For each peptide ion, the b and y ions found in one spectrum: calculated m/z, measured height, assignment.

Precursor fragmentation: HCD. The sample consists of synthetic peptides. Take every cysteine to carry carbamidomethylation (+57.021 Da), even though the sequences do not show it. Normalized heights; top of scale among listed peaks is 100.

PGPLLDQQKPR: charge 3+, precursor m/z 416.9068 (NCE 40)
155.081 100 b2
175.119 87 y1
252.134 13 b3
272.172 84 y2
365.218 16 b4
400.267 36 y3
442.751 12 y7 2+
528.325 22 y4
656.384 50 y5
771.411 56 y6
884.495 51 y7
997.579 23 y8

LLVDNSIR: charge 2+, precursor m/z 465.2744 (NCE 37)
175.119 24 y1
227.175 28 b2
288.203 5 y2
326.244 1 b3
352.190 1 y6 2+
375.235 6 y3
489.278 72 y4
604.305 53 y5
642.346 1 b6
703.373 100 y6
816.457 22 y7

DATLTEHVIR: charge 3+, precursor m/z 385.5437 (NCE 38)
175.119 83 y1
187.071 31 b2
262.669 84 y4 2+
288.119 4 b3
288.203 55 y2
327.190 8 y5 2+
377.714 21 y6 2+
387.271 85 y3
434.256 4 y7 2+
524.330 100 y4
653.373 46 y5
754.421 86 y6
867.505 6 y7

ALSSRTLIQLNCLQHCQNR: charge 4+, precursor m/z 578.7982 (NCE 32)
175.119 19 y1
185.128 19 b2
289.162 4 y2
357.659 10 y5 2+
417.220 5 y3
558.245 12 y8 2+
577.251 25 y4
579.314 98 b15 3+
615.267 29 y9 2+
616.341 8 b6
671.809 20 y10 2+
681.011 11 y16 3+
710.021 100 y17 3+
713.358 7 b18 3+
714.310 36 y5
729.425 25 b7
735.838 8 y11 2+
747.716 8 y18 3+
842.369 25 y6
955.453 12 y7
1115.483 7 y8
1229.526 8 y9

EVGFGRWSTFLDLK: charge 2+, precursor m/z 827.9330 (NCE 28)
147.113 43 y1
229.118 7 b2
260.197 100 y2
286.140 5 b3
375.224 21 y3
488.308 9 y4
685.367 7 y11 2+
698.338 15 b12 2+
713.878 6 y12 2+
763.412 13 y13 2+
1167.558 18 b10
1280.642 18 b11
1395.669 72 b12
1508.753 15 b13

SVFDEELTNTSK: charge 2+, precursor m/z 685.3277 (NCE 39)
147.113 23 y1
187.108 93 b2
234.145 51 y2
334.176 4 b3
335.193 64 y3
449.235 70 y4
550.283 100 y5
578.246 1 b5
663.367 54 y6
792.410 31 y7
921.452 27 y8
1036.479 33 y9
1183.548 18 y10

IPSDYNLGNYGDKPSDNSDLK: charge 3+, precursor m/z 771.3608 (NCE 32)
147.113 28 y1
211.144 18 b2
260.197 64 y2
298.176 3 b3
375.224 6 y3
413.203 6 b4
438.209 7 y8 2+
462.256 5 y4
502.256 9 y9 2+
576.299 22 y5
588.281 5 y11 2+
669.812 7 y12 2+
690.309 21 b6
691.326 12 y6
719.336 1 b13 2+
726.834 7 y13 2+
755.344 41 y14 2+
778.358 9 y7
803.393 6 b7
811.886 17 y15 2+
868.892 21 b16 2+
868.908 21 y16 2+
875.411 100 y8
950.440 21 y17 2+
974.458 3 b9
1003.505 15 y9
1007.953 22 y18 2+
1026.943 7 b19 2+
1051.469 48 y19 2+
1083.485 2 b20 2+
1099.995 18 y20 2+
1118.532 5 y10
1137.521 1 b10
1175.554 18 y11
1309.570 3 b12
1338.617 6 y12
1437.664 1 b13
1452.660 3 y13
1509.682 12 y14
1622.766 2 y15